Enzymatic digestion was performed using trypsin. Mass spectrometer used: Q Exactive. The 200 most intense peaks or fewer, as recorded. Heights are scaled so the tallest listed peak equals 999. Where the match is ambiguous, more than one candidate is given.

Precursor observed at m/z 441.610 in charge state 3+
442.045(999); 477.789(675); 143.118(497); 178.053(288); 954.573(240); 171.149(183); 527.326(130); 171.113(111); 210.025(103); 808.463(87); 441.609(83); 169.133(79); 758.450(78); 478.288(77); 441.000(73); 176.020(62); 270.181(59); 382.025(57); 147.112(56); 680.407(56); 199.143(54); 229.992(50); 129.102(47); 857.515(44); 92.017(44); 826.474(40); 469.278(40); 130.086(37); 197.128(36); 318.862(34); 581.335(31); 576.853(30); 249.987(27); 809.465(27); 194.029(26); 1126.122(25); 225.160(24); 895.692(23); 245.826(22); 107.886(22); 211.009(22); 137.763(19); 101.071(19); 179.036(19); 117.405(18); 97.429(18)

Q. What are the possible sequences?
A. GLVVPVLRDVQK (confidence 0.99)

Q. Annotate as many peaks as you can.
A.
101.07 imm(Q)
129.10 y1-H2O
130.09 y1-NH3
143.12 a2
147.11 y1
169.13 VP-CO internal
171.11 b2
171.15 VV-CO internal
197.13 VP internal
199.14 VV internal
270.18 b3
441.61 prec³⁺
469.28 y8-NH3²⁺
477.79 y8²⁺
478.29 y8²⁺ M+1
527.33 y9²⁺
576.85 y10²⁺
581.34 PVLRD internal
680.41 PVLRDV internal
758.45 y6
857.52 y7
954.57 y8

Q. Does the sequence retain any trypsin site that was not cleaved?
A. The chain stayed uncut after R8, which makes 1.